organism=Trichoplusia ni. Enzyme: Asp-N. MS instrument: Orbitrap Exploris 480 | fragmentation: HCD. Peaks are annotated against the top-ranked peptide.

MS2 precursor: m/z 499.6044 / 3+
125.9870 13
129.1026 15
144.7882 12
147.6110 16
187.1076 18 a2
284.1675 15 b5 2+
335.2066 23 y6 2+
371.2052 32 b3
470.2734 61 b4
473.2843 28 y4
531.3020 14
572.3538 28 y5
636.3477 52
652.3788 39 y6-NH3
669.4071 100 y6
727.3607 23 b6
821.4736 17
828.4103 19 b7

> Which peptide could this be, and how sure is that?
DVRVPC[Carbamidomethyl]TPVARLN
Reliability: high
Close rivals: nothing close

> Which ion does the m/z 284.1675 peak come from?
That's b5 2+ at m/z 284.1675, in other words the first 5 residues (DVRVP), charge 2+.